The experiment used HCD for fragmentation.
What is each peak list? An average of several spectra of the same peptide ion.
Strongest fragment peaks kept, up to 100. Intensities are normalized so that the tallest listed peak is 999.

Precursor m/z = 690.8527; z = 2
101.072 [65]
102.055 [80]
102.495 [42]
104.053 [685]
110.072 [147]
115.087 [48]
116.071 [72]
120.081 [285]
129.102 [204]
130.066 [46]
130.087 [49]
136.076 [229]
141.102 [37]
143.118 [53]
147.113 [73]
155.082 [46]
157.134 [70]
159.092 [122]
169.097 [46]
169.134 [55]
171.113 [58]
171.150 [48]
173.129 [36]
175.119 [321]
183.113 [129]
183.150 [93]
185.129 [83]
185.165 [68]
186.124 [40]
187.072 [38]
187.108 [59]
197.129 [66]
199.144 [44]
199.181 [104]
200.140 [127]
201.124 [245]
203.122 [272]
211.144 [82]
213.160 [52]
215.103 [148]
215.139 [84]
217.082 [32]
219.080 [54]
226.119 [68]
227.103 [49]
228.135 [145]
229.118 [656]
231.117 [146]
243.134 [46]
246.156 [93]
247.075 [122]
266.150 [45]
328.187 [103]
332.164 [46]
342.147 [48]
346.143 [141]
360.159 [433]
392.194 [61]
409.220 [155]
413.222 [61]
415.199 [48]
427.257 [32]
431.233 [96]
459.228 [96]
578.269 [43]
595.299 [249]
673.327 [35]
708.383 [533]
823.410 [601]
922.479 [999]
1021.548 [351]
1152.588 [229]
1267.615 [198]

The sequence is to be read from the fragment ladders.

Precursor m/z 690.8527, charge 2+, neutral mass 1379.691 Da.

Stepping through the y ions from the C-terminus, beginning from water plus a proton (19.018):
y1 175.119: +156.101 = R
y2 246.156: +71.037 = A
y3 409.220: +163.064 = Y
y4 595.299: +186.079 = W
y5 708.383: +113.084 = L/I
y6 823.410: +115.027 = D
y7 922.479: +99.069 = V
y8 1021.548: +99.069 = V
y9 1152.588: +131.040 = M
y10 1267.615: +115.027 = D
From: last y ion; to: whole peptide (MH+); difference: 113.08 = L/I

b series, N-terminal residue first, counted from a proton (1.007):
b2 229.118: +228.111 = perhaps D + L/I, or E + V, or M + P (order unknown)
b3 360.159: +131.041 = M
b4 459.228: +99.069 = V
b6 673.327: +214.099 = perhaps D + V (order unknown)

IDMVVDLWYAR is the matched peptide, and its calculated mass is 1379.691 Da. The masses do not tell L from I, so that choice is not read from the ladders.

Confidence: near certain
Marked peaks:
immonium M: 104.053
immonium Y: 136.076
immonium W: 159.092
internal VV-CO: 171.150
y1+: 175.119
internal VD-CO: 187.108
internal VV: 199.144
a2+: 201.124
internal MV-CO: 203.122
internal VD: 215.103
internal DM-CO: 219.080
b2+: 229.118
internal MV: 231.117
y2+: 246.156
internal DM: 247.075
internal VDL: 328.187
a3+: 332.164
b3-H2O+: 342.147
internal DMV: 346.143
b3+: 360.159
y3-NH3+: 392.194
y3+: 409.220
internal DLW: 415.199
internal VVDL: 427.257
a4+: 431.233
b4+: 459.228
y4-NH3+: 578.269
y4+: 595.299
b6+: 673.327
y5+: 708.383
y6+: 823.410
y7+: 922.479
y8+: 1021.548
y9+: 1152.588
y10+: 1267.615